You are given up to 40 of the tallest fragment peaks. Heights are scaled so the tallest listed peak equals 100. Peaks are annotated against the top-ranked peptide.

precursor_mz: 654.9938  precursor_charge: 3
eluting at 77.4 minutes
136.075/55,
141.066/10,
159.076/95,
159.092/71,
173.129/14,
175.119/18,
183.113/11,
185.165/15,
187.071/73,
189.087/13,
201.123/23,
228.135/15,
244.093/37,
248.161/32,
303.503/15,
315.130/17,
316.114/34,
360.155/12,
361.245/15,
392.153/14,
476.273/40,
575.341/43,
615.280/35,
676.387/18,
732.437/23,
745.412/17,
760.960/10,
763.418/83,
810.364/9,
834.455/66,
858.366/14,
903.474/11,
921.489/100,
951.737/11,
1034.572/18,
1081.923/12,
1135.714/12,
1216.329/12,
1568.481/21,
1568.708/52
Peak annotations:
248.16: y2
361.25: y3
476.27: y4
575.34: y5
676.39: y6
763.42: y7
834.46: y8
921.49: y9
1034.57: y10
187.07: b2
316.11: b3
615.28: b5
858.37: b7
745.41: y7-H2O
903.47: y9-H2O
159.08: a2
173.13: int. LS-CO
183.11: int. LS-H2O
189.09: int. ST
201.12: int. LS
228.14: int. LN
244.09: int. NE
315.13: int. NEA
159.09: Imm-W
First choice: DAEWLNEALSASTVDLTK
Assignment confidence: 99%
Precursor error: +0.7 ppm
Explained intensity: 75%
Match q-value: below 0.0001
Neutral mass: 1961.960 Da
Order not fixed by the main ion series: D1-A2, W4-L5, N6-E7, T17-K18

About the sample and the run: Organism: Schistosoma mansoni. The study maps the proteins of the esophagus and gut of adult Schistosoma mansoni to find vaccine candidates targeted by protective immunity. Dissected esophageal fragments and male heads were compared by shotgun proteomics with the posterior third of the male body, used as a reference proteome for relative quantification. Experimental condition: material: esophageal fragment; time: adult, 45 days after mouse infection. The peptides result from digestion with trypsin.